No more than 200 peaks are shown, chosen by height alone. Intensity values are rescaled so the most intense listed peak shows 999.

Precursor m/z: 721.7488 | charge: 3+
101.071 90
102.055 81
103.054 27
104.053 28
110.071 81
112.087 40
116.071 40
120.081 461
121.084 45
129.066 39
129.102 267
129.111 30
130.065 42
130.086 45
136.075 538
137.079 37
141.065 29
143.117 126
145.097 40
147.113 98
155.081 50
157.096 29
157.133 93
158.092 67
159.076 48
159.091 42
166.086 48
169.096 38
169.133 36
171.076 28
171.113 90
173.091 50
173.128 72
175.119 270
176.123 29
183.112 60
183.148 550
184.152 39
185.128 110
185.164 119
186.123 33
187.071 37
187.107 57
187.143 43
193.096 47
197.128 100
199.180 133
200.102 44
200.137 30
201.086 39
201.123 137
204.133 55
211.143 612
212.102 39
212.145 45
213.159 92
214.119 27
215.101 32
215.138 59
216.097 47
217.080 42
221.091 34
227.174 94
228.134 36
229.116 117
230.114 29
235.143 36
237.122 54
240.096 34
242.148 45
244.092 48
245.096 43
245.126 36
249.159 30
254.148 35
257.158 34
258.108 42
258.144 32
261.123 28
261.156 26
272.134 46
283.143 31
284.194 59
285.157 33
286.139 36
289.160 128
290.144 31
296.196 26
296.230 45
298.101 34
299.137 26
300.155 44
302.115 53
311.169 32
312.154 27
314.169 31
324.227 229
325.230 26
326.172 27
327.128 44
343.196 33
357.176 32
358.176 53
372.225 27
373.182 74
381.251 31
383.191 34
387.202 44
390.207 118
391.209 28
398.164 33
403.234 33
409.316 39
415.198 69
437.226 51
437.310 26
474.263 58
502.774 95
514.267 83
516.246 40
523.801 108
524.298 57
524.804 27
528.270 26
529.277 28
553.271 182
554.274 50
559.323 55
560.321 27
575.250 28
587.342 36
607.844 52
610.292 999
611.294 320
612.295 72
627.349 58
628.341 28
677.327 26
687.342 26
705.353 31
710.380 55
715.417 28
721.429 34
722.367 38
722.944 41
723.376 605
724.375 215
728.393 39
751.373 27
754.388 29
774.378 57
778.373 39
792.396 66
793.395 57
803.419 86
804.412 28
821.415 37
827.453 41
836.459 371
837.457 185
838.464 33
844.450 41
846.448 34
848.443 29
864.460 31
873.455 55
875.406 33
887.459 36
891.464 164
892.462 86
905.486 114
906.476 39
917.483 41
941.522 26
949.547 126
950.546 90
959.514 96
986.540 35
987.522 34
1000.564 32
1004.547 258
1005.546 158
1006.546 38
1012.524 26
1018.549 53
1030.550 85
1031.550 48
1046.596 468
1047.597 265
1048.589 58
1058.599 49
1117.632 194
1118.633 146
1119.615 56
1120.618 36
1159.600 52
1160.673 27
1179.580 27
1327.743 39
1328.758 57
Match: LVGPM(ox)ITYLLPLLIGYTGGR (0.90)
Modified residues: oxidation on M5
Monoisotopic mass: 2162.2173 Da
Share of listed intensity explained: 63%
Neutral mass: 2162.225 Da
Peak identities: 610.292: y(6), 211.143: int. LP, 723.376: y(7), 183.148: int. LP-CO, 136.075: immonium Y, 1046.596: y(10), 836.459: y(8), 611.294: y(6) iso1, 175.119: y(1), 129.102: int. VG-CO, 1047.597: y(10) iso1, 1004.547: b(9), 324.227: int. LLP, 724.375: y(7) iso1, 1117.632: b(10), 837.457: y(8) iso1, 553.271: y(5), 891.464: b(8), 1005.546: b(9) iso1, 1118.633: b(10) iso1, 199.180: int. LL-CO, 289.160: y(3), 949.547: y(9), 143.117: int. IG-CO, 185.164: a(2), 390.207: y(4), 523.801: y(10)²⁺, 197.128: int. IT-H2O, 227.174: int. LL, 213.159: b(2), 171.113: int. IG, 950.546: y(9) iso1, 892.462: b(8) iso1, 514.267: b(5), 373.182: y(4)-NH3, 612.295: y(6) iso2, 415.198: int. GPM(ox)I, 158.092: y(1)-NH3, 215.138: int. IT, 284.194: int. LIG, 627.349: b(6), 524.298: y(10)²⁺ iso1, 710.380: b(7)-H2O, 873.455: b(8)-H2O, 358.176: int. PM(ox)I, 302.115: int. GPM(ox), 155.081: int. GP, 554.274: y(5) iso1, 159.076: int. TG, 216.097: int. TGG, 193.096: int. GY-CO, 272.134: y(3)-NH3, 212.145: int. LP iso1, 245.096: int. PM(ox), 187.143: int. IT-CO, 112.087: immonium R-NH3, 728.393: b(7), 184.152: int. LP-CO iso1, 1006.546: b(9) iso2, 137.079: immonium Y iso1, 986.540: b(9)-H2O, 254.148: int. VGP, 221.091: int. GY, 838.464: y(8) iso2, 157.096: int. VG, 141.065: int. TG-H2O, 176.123: y(1) iso1, 104.053: immonium M, 391.209: y(4) iso1, 261.123: int. M(ox)I, 524.804: y(10)²⁺ iso2, 325.230: int. LLP iso1, 437.310: int. LLPL

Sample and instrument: Enzyme: trypsin. For these measurements the instrument was Q Exactive HF and fragmentation was done by HCD.